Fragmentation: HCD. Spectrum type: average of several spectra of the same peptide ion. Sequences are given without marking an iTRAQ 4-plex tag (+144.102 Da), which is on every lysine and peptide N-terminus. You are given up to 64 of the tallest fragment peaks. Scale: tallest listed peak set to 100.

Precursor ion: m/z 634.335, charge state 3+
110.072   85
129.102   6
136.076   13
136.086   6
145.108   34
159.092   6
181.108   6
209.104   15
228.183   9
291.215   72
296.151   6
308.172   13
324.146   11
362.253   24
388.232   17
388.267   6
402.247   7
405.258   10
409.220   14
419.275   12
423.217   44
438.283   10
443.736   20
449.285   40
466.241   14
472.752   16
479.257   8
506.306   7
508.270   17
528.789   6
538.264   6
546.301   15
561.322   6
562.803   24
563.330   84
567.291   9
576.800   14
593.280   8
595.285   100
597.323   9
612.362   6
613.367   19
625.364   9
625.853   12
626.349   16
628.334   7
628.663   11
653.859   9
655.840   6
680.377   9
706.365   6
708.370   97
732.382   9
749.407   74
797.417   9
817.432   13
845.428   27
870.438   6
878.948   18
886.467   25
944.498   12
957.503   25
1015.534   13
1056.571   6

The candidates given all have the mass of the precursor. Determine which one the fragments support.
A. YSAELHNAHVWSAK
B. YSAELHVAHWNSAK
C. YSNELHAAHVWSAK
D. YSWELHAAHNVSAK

Answer: B
How many b and y ions does each candidate match? 14 for A, 25 for B, 5 for C and 5 for D.

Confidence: high, 99%
Peak identities: 595.285: b4, 708.370: b5, 110.072: immonium H, 563.330: y4, 749.407: y5, 291.215: y1, 423.217: b6(2+), 449.285: y3, 145.108: tag ion, 845.428: b6, 886.467: y6, 957.503: y7, 362.253: y2, 443.736: y6(2+), 508.270: b8(2+), 472.752: b7(2+), 546.301: y4-NH3, 209.104: internal AH, 576.800: b9(2+), 466.241: b3, 1015.534: b8, 136.076: immonium Y, 817.432: a6, 308.172: b1, 944.498: b7, 324.146: internal HW, 628.663: precursor-NH3(3+), 732.382: y5-NH3, 597.323: y9(2+), 680.377: a5, 797.417: y13(2+), 567.291: a4, 653.859: y10(2+), 479.257: y7(2+), 628.334: precursor-H2O(3+), 296.151: internal HW-CO, 159.092: immonium W, 1056.571: y8, 528.789: y8(2+), 181.108: internal AH-CO